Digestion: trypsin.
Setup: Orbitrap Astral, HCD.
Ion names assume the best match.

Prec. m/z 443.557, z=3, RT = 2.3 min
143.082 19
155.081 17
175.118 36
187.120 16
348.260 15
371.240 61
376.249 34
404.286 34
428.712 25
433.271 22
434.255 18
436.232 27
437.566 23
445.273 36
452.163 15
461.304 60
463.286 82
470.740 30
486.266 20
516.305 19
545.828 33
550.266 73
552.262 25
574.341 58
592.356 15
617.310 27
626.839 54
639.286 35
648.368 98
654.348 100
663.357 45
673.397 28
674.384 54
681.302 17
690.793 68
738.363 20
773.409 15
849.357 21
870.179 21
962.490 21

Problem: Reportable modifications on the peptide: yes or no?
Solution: Modified: yes (a TMTpro tag on the N-terminus and oxidation on M8).

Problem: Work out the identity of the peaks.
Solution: 175.118 y1 | 348.260 a1 | 371.240 y3-CH4SO | 376.249 b1 | 445.273 b2-H2O | 463.286 b2 | 486.266 y4-CH4SO | 516.305 b3-H2O | 550.266 y4 | 617.310 y5-CH4SO | 648.368 b4 | 681.302 y5 | 849.357 y7-NH3

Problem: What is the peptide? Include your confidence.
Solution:
* [TMTpro]-ASANMDLM[Oxidation]R, probability 98%

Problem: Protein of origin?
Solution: Cytosol aminopeptidase (LAP3, P28838), residues 295 to 303.

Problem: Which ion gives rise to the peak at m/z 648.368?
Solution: Ion: b4. m/z: 648.368. Corresponds to the first 4 residues (ASAN), charge 1+.

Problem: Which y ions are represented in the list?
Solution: y1, y4 and y5.